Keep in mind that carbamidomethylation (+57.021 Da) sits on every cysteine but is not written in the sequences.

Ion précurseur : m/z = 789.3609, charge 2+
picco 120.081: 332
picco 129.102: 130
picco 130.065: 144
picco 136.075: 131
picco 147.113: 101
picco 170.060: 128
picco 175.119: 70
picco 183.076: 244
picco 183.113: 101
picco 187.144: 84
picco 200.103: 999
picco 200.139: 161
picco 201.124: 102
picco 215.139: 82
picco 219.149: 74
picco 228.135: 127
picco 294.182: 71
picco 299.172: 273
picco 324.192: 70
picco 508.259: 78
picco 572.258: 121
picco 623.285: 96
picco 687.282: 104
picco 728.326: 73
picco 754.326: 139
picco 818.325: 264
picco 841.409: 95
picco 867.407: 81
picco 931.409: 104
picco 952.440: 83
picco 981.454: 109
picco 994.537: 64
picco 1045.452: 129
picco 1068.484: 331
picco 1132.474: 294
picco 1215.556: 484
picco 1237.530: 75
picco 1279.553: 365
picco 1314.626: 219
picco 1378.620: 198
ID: AQVFSNIMDMM(+15.99)FK
P(correct): 0.60
Close rivals: AQVFSNIMDM(+15.99)MFK, probability 0.40
Same sequence; the site is what is uncertain.
Observed mass: 1576.707 Da
Assigned peaks (best match):
200.103	b2
1215.556	y10-CH4SO
1279.553	y10
120.081	imm. F
1068.484	y9-CH4SO
299.172	b3
818.325	y6
183.076	b2-NH3
1314.626	y11-CH4SO
1378.620	y11
200.139	int(QV-CO)
754.326	y6-CH4SO
129.102	y1-H2O
1045.452	y8
228.135	int(QV)
572.258	y4
981.454	y8-CH4SO
931.409	y7
687.282	y5
147.113	y1
623.285	y5-CH4SO
867.407	y7-CH4SO
508.259	y4-CH4SO
294.182	y2

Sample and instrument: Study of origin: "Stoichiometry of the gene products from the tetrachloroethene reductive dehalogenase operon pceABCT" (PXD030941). Proteolytic enzyme: trypsin. Acquired on Orbitrap Exploris 480.